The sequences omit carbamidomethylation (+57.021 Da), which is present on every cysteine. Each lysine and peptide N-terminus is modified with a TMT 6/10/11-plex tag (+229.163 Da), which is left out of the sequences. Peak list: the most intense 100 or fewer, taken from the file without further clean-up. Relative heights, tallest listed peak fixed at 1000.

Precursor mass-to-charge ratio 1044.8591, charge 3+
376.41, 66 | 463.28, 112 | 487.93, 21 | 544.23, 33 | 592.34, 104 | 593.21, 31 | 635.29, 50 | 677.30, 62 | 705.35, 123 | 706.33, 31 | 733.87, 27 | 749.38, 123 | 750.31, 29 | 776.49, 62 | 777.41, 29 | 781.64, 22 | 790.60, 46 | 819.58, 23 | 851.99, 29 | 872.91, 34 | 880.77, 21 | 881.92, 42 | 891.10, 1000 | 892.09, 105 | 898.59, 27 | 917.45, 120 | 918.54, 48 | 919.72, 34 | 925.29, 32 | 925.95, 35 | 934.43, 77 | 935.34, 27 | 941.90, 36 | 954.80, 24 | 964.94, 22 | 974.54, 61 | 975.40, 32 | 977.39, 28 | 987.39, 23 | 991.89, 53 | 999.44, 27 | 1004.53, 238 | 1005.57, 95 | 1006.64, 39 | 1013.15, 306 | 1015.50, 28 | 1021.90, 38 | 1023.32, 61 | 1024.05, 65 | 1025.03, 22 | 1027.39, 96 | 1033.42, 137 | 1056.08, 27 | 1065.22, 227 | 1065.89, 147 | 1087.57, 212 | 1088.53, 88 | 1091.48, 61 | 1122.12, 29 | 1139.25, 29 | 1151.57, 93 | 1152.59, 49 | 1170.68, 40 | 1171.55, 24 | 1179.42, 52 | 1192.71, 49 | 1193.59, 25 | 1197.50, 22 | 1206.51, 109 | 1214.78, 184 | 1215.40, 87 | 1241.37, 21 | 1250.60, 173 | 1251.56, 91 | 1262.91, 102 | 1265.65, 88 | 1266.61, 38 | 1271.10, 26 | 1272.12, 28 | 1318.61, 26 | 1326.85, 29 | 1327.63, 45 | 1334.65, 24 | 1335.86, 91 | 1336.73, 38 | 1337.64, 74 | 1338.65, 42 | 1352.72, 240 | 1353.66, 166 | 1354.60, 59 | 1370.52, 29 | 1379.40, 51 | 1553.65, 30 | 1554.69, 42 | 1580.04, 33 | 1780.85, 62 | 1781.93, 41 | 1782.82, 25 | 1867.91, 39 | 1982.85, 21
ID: QYNNPAGLYSSENISNFNNALESK [very high, 99%]
Chemical formula: C131[13C]8H212N34[15N]2O46; Calculated monoisotopic mass: 3131.5566 Da; Intensity explained: 64%; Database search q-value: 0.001; Protein: PDZ and LIM domain protein 1 (PDLIM1, O00151); Location: 143-166; Species: Homo sapiens; Observed mass: 3131.555 Da; Order not fixed by the main ion series: Q1-N3, P5-A6, S11-E12, N13-I14
Labelled peaks: b14++ = 891.10, y10 = 1352.72, y7 = 1004.53, b17++ = 1065.22, b8 = 1087.57, b20++ = 1214.78, b9 = 1250.60, y10 isotope = 1353.66, b4 = 749.38, y4 = 705.35, b6 = 917.45, y2 = 463.28, y3 = 592.34, y7 isotope = 1005.57, y8 = 1151.57, b22++ = 1335.86, b9 isotope = 1251.56, y9 = 1265.65, b8 isotope = 1088.53, b15++ = 934.43, b10 = 1337.64, y1 = 376.41, y5 = 776.49, b14 = 1780.85, b7 = 974.54, b3 = 635.29, y20++ = 1192.71, y8 isotope = 1152.59, b6 isotope = 918.54, y12++ = 790.60, b10 isotope = 1338.65, b14-H2O++ = 881.92, b14 isotope = 1781.93, b15 = 1867.91, y9 isotope = 1266.61, y15++ = 941.90, b7 isotope = 975.40, y4 isotope = 706.33, y3 isotope = 593.21, b12 = 1553.65, b4 isotope = 750.31, b18++ = 1122.12, y14++ = 898.59, b21++ = 1271.10, y10-H2O = 1334.65

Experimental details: Species: Homo sapiens. Recorded for this sample: fraction: 5. The protease used was trypsin. The measurements used Orbitrap Fusion Lumos as the mass spectrometer and CID for fragmentation. Expect fragment mass errors of up to 0.5 m/z.